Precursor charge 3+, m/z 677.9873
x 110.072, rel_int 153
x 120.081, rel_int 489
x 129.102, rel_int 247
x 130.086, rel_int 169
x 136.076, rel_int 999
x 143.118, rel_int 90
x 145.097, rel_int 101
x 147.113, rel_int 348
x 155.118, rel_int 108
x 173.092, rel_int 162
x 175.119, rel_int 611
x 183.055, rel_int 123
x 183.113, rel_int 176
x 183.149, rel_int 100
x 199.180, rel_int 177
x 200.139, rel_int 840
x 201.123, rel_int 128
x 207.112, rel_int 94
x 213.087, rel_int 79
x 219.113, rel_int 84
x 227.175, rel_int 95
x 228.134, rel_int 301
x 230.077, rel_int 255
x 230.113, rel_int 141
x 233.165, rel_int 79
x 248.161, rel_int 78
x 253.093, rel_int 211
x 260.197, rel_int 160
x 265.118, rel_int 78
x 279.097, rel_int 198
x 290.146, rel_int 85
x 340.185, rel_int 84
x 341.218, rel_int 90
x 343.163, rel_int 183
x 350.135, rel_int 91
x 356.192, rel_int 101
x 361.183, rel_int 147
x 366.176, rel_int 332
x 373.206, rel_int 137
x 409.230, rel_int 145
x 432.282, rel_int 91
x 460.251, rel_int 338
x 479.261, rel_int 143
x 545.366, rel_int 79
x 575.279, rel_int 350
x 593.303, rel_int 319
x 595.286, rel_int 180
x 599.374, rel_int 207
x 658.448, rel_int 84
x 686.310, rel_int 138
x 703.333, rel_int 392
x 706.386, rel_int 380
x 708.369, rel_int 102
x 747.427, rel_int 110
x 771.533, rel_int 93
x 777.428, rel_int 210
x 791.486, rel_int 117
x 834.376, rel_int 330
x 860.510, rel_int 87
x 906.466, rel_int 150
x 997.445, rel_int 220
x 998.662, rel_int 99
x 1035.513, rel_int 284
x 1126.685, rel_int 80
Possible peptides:
1. DHLLNLAEEYMQDVADR | high, 99%
Mods: none; Molecular formula: C86H134N24O31S; Theoretical neutral mass: 2030.9368 Da; Matched intensity: 58%; Cleavages seen: 15 of 16; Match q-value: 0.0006; Neutral mass: 2030.940 Da
Peak annotations: 175.12 = y1 | 290.15 = y2 | 361.18 = y3 | 460.25 = y4 | 575.28 = y5 | 703.33 = y6 | 834.38 = y7 | 997.45 = y8 | 253.09 = b2 | 366.18 = b3 | 479.26 = b4 | 593.30 = b5 | 706.39 = b6 | 777.43 = b7 | 906.47 = b8 | 1035.51 = b9 | 686.31 = y6-NH3 | 343.16 = y6-H2O++ | 199.18 = internal LL-CO | 200.14 = internal LN-CO | 227.18 = internal LL | 228.13 = internal LN | 341.22 = internal LLN | 110.07 = Imm-H | 136.08 = Imm-Y

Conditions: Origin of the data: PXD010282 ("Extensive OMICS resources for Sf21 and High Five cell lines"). The study's record names Spodoptera frugiperda and Trichoplusia ni. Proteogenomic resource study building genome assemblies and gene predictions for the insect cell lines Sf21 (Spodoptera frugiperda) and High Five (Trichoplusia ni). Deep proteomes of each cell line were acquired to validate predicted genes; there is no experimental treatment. Experimental condition: strain: Sf21; material: cells; extract: tryptic peptides, high pH reversed-phase prefractionated; method: MaxQuant Andromeda peak list, HCD FTMS. Digestion was done with trypsin. The software merged each recognised isotope cluster into one peak at charge 1.